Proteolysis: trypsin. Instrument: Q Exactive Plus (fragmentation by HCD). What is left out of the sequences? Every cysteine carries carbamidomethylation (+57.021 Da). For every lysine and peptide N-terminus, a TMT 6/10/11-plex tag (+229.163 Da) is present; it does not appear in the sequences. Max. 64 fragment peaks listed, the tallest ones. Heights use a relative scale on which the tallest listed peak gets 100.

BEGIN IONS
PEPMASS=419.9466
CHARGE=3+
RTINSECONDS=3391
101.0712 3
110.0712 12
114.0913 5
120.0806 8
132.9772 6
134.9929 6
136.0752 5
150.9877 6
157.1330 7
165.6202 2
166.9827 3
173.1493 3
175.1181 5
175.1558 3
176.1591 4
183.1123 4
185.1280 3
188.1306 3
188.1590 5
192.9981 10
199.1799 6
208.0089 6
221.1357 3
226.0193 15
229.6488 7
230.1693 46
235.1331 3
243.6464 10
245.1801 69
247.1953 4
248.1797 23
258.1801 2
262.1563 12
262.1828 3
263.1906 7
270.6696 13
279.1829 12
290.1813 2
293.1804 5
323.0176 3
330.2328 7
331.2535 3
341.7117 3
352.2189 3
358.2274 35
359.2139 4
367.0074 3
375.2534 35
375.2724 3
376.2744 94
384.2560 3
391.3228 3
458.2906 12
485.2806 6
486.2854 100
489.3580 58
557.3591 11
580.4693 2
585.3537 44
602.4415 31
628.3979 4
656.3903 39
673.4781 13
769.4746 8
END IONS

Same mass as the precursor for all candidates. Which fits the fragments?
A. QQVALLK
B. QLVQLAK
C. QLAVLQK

A = QQVALLK.

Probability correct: 99%
Peak assignments:
- immonium Q, 101.0712
- int AL-CO, 157.1330
- int AL, 185.1280
- cleaved tag, 230.1693
- y2^2, 245.1801
- a1, 330.2328
- b1, 358.2274
- y1, 376.2744
- a2, 458.2906
- b2, 486.2854
- y2, 489.3580
- a3, 557.3591
- b3, 585.3537
- y3, 602.4415
- a4, 628.3979
- b4, 656.3903
- y4, 673.4781
- b5, 769.4746